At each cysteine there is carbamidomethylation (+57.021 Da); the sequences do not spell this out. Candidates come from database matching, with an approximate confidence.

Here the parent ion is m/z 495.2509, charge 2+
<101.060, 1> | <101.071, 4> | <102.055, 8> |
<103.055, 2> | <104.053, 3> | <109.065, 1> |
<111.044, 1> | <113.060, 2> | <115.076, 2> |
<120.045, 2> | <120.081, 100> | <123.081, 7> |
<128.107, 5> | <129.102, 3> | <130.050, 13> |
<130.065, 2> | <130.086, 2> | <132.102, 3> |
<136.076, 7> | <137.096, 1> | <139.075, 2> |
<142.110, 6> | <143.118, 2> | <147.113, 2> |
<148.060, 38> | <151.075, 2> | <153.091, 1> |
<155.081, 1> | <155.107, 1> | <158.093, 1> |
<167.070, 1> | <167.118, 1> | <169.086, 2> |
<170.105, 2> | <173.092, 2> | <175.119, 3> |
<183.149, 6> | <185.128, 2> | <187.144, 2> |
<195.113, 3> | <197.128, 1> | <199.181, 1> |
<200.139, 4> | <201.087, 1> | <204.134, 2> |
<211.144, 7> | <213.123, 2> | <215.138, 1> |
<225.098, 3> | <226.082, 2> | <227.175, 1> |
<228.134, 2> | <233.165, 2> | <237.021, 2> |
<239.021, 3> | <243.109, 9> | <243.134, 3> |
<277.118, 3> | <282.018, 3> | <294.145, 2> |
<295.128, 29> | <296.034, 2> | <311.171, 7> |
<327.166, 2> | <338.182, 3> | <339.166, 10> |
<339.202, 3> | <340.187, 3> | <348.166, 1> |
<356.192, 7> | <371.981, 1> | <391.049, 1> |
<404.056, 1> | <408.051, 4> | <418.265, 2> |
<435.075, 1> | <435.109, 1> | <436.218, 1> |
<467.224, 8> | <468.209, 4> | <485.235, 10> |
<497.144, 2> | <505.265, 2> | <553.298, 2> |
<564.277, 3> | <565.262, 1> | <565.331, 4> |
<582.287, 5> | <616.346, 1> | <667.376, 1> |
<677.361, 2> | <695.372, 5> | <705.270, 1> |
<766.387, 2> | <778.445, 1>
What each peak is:
* 148.06 = y(1) +E
* 295.13 = y(2) +F
* 505.27 = y(4) +PL
* 243.11 = b(2) +QN
* 356.19 = b(3) +L
* 485.24 = b(4) +E
* 582.29 = b(5) +P
* 695.37 = b(6) +L
* 130.05 = y(1)-H2O
* 277.12 = y(2)-H2O
* 225.10 = b(2)-H2O
* 226.08 = b(2)-NH3
* 338.18 = b(3)-H2O
* 339.17 = b(3)-NH3
* 467.22 = b(4)-H2O
* 468.21 = b(4)-NH3
* 564.28 = b(5)-H2O
* 565.26 = b(5)-NH3
* 677.36 = b(6)-H2O
* 101.07 = a(1)
* 667.38 = a(6)
* 183.15 = int(PL-CO)
* 200.14 = int(NL-CO)
* 211.14 = int(PL)
* 215.14 = int(LE-CO)
* 228.13 = int(NL)
* 243.13 = int(LE)
* 340.19 = int(LEP)
* 102.06 = imm(E)
* 120.08 = imm(F)
Sequences that fit:
1. QNLEPLFE: 99%
Chemical formula: C45H68N10O15
Monoisotopic mass: 988.4866 Da
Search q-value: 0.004
Specificity: one end was not made by the enzyme

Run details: Sample origin: Nicotiana benthamiana. Recorded for this sample: material: leaf; extract: streptavidin-enriched biotinylated proteins; treatment: biotin labelling; method: Q Exactive HF, top7; pooled peak list. The proteins underwent trypsin digestion. Multiply charged fragments may be listed at their singly charged m/z, since the data were charge-deconvoluted.